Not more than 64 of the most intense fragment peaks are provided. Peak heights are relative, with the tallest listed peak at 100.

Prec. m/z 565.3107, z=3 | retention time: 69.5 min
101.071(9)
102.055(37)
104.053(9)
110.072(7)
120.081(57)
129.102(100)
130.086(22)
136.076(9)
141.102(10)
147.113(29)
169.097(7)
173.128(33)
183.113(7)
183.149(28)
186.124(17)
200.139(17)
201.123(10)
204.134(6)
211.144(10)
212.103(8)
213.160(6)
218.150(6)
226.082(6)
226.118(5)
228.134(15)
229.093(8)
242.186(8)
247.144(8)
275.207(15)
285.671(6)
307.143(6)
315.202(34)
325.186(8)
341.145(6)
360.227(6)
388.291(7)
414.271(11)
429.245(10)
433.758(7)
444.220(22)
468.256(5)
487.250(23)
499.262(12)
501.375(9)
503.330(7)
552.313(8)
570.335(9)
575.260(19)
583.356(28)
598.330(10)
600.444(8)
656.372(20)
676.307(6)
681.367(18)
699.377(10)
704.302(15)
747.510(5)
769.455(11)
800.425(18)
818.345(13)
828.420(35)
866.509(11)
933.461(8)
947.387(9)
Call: [+57.0215]-GVREVTEPLNLNPAK (confidence 70%) or anything else (confidence 30%)
Interpreted peaks:
101.071(9) unassigned
102.055(37) immonium E
104.053(9) unassigned
110.072(7) unassigned
120.081(57) unassigned
129.102(100) y1-H2O
130.086(22) y1-NH3
136.076(9) unassigned
141.102(10) unassigned
147.113(29) y1
169.097(7) unassigned
173.128(33) unassigned
183.113(7) unassigned
183.149(28) unassigned
186.124(17) a2
200.139(17) y2-H2O
201.123(10) y2-NH3
204.134(6) unassigned
211.144(10) unassigned
212.103(8) unassigned
213.160(6) unassigned
218.150(6) y2
226.082(6) unassigned
226.118(5) unassigned
228.134(15) unassigned
229.093(8) unassigned
242.186(8) unassigned
247.144(8) unassigned
275.207(15) unassigned
285.671(6) unassigned
307.143(6) unassigned
315.202(34) y3
325.186(8) internal PLN
341.145(6) unassigned
360.227(6) unassigned
388.291(7) unassigned
414.271(11) unassigned
429.245(10) y4
433.758(7) y8++
444.220(22) unassigned
468.256(5) unassigned
487.250(23) unassigned
499.262(12) b4
501.375(9) unassigned
503.330(7) unassigned
552.313(8) internal PLNLN
570.335(9) a5
575.260(19) unassigned
583.356(28) unassigned
598.330(10) b5
600.444(8) unassigned
656.372(20) y6
676.307(6) unassigned
681.367(18) b6-H2O
699.377(10) b6
704.302(15) unassigned
747.510(5) unassigned
769.455(11) y7
800.425(18) a7
818.345(13) unassigned
828.420(35) b7
866.509(11) y8
933.461(8) unassigned
947.387(9) unassigned

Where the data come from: The sample is from Mus musculus. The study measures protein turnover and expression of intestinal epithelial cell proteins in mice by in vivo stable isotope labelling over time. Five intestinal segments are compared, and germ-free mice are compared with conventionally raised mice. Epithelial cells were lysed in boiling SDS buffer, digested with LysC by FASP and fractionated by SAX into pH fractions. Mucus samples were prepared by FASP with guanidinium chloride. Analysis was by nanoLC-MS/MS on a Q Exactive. Experimental condition: fraction: SAX fraction pH 11. For these spectra the fragmentation method was HCD.